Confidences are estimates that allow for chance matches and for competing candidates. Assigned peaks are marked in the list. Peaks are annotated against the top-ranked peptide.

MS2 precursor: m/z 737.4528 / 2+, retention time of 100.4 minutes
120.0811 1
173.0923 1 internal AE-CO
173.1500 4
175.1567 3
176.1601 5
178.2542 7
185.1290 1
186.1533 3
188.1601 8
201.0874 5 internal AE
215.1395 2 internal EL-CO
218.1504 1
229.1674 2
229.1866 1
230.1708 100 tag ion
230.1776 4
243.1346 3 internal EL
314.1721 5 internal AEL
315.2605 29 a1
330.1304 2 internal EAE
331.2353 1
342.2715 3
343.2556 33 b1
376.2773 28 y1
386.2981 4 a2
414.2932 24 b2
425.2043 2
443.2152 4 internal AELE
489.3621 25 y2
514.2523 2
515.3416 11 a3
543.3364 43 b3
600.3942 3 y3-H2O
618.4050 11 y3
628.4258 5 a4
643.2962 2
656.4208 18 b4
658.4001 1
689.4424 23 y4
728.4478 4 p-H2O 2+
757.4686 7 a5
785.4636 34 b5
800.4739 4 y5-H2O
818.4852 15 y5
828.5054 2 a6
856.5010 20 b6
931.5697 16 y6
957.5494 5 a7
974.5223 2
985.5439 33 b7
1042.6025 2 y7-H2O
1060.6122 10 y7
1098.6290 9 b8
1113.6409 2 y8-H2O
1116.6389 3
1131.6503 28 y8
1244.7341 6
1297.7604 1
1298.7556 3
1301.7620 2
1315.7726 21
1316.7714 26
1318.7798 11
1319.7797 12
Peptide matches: {"[TMT6plex]-IAELEAELK[TMT6plex]": "99%"}
PTMs: a TMT 6/10/11-plex tag on the N-terminus and a TMT 6/10/11-plex tag on K9 | Chemical formula: C61[13C]8H118N12[15N]2O20 | Theoretical neutral mass: 1472.8856 Da | Precursor mass error: +3.7 ppm | Cleavages seen: 8 of 8 | Neutral mass: 1472.891 Da | Stretches of unproven order: none

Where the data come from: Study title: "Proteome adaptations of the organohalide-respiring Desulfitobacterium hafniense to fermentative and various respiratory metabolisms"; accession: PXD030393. The sample was sourced from Desulfitobacterium hafniense DCB-2. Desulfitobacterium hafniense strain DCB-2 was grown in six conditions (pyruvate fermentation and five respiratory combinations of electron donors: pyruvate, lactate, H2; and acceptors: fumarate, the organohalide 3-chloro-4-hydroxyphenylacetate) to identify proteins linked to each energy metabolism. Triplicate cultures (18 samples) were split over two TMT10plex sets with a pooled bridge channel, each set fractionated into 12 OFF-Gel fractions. Experimental condition: strain: DCB-2; material: cells; extract: OFF-Gel peptide fraction; fraction: 01. Peptides were produced with trypsin as the protease. Fragmentation: HCD; instrument: Orbitrap Fusion Lumos.